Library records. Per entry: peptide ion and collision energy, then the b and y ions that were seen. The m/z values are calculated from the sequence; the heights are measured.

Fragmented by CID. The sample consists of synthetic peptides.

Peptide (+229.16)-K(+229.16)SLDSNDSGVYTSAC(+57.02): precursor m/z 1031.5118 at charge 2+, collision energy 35
337.1176 1 y3
438.1653 3 y4
587.4281 11 b1
601.2286 9 y5
609.8401 59 b7(2+)
653.3562 7 b8(2+)
674.4601 6 b2
681.8669 39 b9(2+)
700.2971 4 y6
731.4011 67 b10(2+)
757.3185 2 y7
787.5442 8 b3
812.9328 80 b11(2+)
844.3505 10 y8
863.4566 48 b12(2+)
902.5712 83 b4
906.9727 62 b13(2+)
942.4912 100 b14(2+)
959.3775 3 y9
989.6031 18 b5
1103.6461 9 b6
1160.4524 10 y11
1218.6731 55 b7
1275.4794 1 y12
1305.7051 7 b8
1362.7266 9 b9
1388.5635 1 y13
1461.7949 28 b10
1624.8583 9 b11
1725.9060 1 b12

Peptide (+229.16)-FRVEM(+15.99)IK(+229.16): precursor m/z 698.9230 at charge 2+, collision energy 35
376.2757 48 y1
377.2386 9 b1
381.2290 2 b4(2+)
454.7467 3 b5(2+)
489.3598 13 y2
510.8073 4 y6(2+)
533.3397 22 b2
632.4081 12 b3
636.3952 60 y3
761.4507 100 b4
765.4378 6 y4
864.5062 13 y5
908.4861 6 b5
1020.6073 7 y6
1021.5702 28 b6

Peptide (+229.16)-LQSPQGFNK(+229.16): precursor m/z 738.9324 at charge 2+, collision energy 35
343.2543 42 b1
376.2757 17 y1
460.2636 6 y6(2+)
471.3128 64 b2
490.3187 22 y2
558.3448 60 b3
637.3871 12 y3
655.3976 2 b4
694.4086 33 y4
783.4562 15 b5
822.4671 6 y5
840.4777 8 b6
919.5199 100 y6
987.5461 13 b7
1006.5519 49 y7
1101.5890 13 b8
1134.6105 24 y8

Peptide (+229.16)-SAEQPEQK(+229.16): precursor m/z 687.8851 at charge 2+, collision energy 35
317.2022 13 b1
376.2757 19 y1
388.2393 12 b2
429.7478 1 y5(2+)
504.3343 35 y2
517.2819 54 b3
633.3769 15 y3
645.3405 67 b4
730.4297 100 y4
742.3933 4 b5
858.4882 23 y5
871.4359 29 b6
987.5308 15 y6
999.4944 16 b7
1058.5680 16 y7

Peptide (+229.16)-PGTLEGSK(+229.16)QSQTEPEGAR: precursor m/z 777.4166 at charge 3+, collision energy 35
303.1775 14 y3
444.2145 3 y8(2+)
485.2921 5 b3
529.2729 41 y5
598.3762 8 b4
614.8687 14 b8(2+)
658.3155 5 y6
678.8980 16 b9(2+)
722.4140 8 b10(2+)
727.4188 30 b5
730.3887 16 y11(2+)
759.3632 49 y7
786.4433 5 b11(2+)
802.4155 24 y13(2+)
836.9672 14 b12(2+)
866.9368 5 y14(2+)
871.4723 3 b7
887.4218 11 y8
901.4885 100 b13(2+)
923.4788 8 y15(2+)
950.0148 5 b14(2+)
974.0027 3 y16(2+)
974.4537 14 y9
1002.5134 8 y17(2+)
1014.5361 43 b15(2+)
1043.0469 5 b16(2+)
1078.5654 30 b17(2+)
1102.5123 5 y10

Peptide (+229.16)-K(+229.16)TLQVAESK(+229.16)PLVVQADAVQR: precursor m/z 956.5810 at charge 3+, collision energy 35
344.7415 5 b2(2+)
402.2459 3 y3
443.7407 2 y8(2+)
465.3128 5 b4(2+)
473.2831 65 y4
514.8470 8 b5(2+)
550.3656 5 b6(2+)
587.4281 11 b1
588.3100 5 y5
614.8869 6 b7(2+)
658.4030 5 b8(2+)
659.3471 6 y6
688.4758 6 b2
776.9722 18 y12(2+)
787.4057 18 y7
801.5599 13 b3
820.4883 47 y13(2+)
837.0319 68 b9(2+)
885.0096 5 y14(2+)
885.5582 21 b10(2+)
886.4741 26 y8
920.5281 39 y15(2+)
929.6184 27 b4
942.1003 37 b11(2+)
970.0623 6 y16(2+)
985.5425 13 y9
991.6345 35 b12(2+)
1028.6869 6 b5
1034.0917 3 y17(2+)
1041.1687 29 b13(2+)
1090.6337 16 y18(2+)
1098.6266 8 y10
1099.7240 13 b6
1105.1980 23 b14(2+)
1140.7166 11 b15(2+)
1195.6793 79 y11
1198.2300 100 b16(2+)
1228.7666 26 b7
1233.7485 16 b17(2+)
1283.2828 21 b18(2+)
1315.7986 6 b8
1347.3120 48 b19(2+)
1552.9373 5 y12
1639.9692 3 y13
1673.0565 6 b9
1770.1093 3 b10
1840.0490 2 y15

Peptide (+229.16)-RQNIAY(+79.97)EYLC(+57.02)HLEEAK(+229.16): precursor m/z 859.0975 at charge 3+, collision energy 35
288.6814 1 y3(2+)
314.6901 4 b3(2+)
371.2321 1 b4(2+)
376.2757 34 y1
386.2713 9 b1
406.7506 3 b5(2+)
409.7447 5 y5(2+)
447.3128 26 y2
478.2741 14 y6(2+)
514.3299 5 b2
528.2654 8 b6(2+)
558.2895 28 y7(2+)
576.3555 38 y3
592.7867 28 b7(2+)
614.8315 10 y8(2+)
628.3728 5 b3
674.3184 38 b8(2+)
696.3632 23 y9(2+)
705.3980 94 y4
730.8605 34 b9(2+)
741.4569 9 b4
760.8845 9 y10(2+)
810.8758 55 b10(2+)
812.4940 20 b5
818.4821 100 y5
879.4052 48 b11(2+)
882.3993 10 y11(2+)
917.9178 13 y12(2+)
935.9473 55 b12(2+)
955.5410 32 y6
974.4599 5 y13(2+)
1000.4686 23 b13(2+)
1031.4813 7 y14(2+)
1055.5237 7 b6
1064.9899 38 b14(2+)
1095.5106 1 y15(2+)
1100.5084 21 b15(2+)
1115.5717 24 y7
1184.5663 13 b7
1228.6558 8 y8
1347.6296 7 b8
1391.7190 3 y9
1460.7136 17 b9
1620.7443 4 b10

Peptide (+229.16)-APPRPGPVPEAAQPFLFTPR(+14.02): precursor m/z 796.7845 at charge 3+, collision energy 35
286.1874 2 y2
301.2073 16 b1
326.2106 2 b4(2+)
387.2350 3 y3
398.2601 2 b2
403.2477 2 b6(2+)
446.2580 2 y7(2+)
451.7741 2 b7(2+)
501.3083 13 b8(2+)
510.2873 1 y8(2+)
534.3035 7 y4
549.8347 2 b9(2+)
614.3560 28 b10(2+)
645.8457 2 y11(2+)
647.3875 7 y5
649.8746 17 b11(2+)
651.4139 9 b4
685.3931 24 b12(2+)
694.3721 11 y12(2+)
743.9062 3 y13(2+)
748.4667 3 b5
749.4224 98 b13(2+)
805.4882 1 b6
869.4698 4 y16(2+)
871.4830 26 b15(2+)
891.5087 42 y7
902.5410 3 b7
928.0250 11 b16(2+)
996.0467 3 y18(2+)
1001.6094 22 b8
1019.5673 10 y8
1044.5731 100 y19(2+)
1052.0831 10 b18(2+)
1090.6044 6 y9
1100.6095 4 b19(2+)
1161.6415 8 y10
1227.7047 1 b10
1369.7789 2 b12
1387.7368 8 y12
1497.8375 4 b13

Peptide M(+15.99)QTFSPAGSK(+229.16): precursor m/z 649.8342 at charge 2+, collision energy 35
276.1013 9 b2
344.7132 6 y5(2+)
376.2757 14 y1
377.1489 14 b3
463.3078 6 y2
512.2872 3 y8(2+)
520.3292 14 y3
524.2173 11 b4
576.3165 9 y9(2+)
591.3663 9 y4
611.2494 31 b5
688.4191 100 y5
708.3021 6 b6
775.4511 63 y6
779.3392 6 b7
836.3607 3 b8
922.5195 26 y7
923.3928 14 b9
1023.5672 20 y8

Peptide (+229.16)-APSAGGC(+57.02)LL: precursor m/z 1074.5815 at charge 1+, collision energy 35
301.2073 1 b1
398.2601 2 b2
485.2921 6 b3
556.3292 10 b4
590.2966 4 y6
613.3507 8 b5
670.3721 6 b6
677.3287 2 y7
774.3815 100 y8
830.4028 35 b7
943.4869 52 b8

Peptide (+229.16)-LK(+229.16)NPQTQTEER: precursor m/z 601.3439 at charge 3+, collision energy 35
175.1190 8 y1
304.1616 69 y2
343.2543 8 b1
350.7597 15 b2(2+)
407.7812 41 b3(2+)
433.2041 3 y3
456.3076 6 b4(2+)
494.7383 10 y8(2+)
520.3369 32 b5(2+)
534.2518 7 y4
570.8607 7 b6(2+)
634.8900 26 b7(2+)
662.3104 8 y5
685.4138 20 b8(2+)
700.5121 7 b2
730.3887 15 y10(2+)
749.9351 100 b9(2+)
763.3581 23 y6
814.5551 85 b3
891.4166 3 y7
988.4694 21 y8
1039.6664 3 b5
1102.5123 5 y9
1140.7141 1 b6

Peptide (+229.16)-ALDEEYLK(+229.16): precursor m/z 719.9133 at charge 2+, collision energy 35
301.2073 80 b1
376.2757 27 y1
414.2914 48 b2
455.7578 8 y5(2+)
489.3598 19 y2
513.2712 4 y6(2+)
529.3184 100 b3
569.8133 1 y7(2+)
652.4232 38 y3
658.3609 23 b4
781.4657 14 y4
787.4035 48 b5
910.5083 57 y5
950.4669 21 b6
1025.5353 21 y6
1063.5509 23 b7
1138.6193 19 y7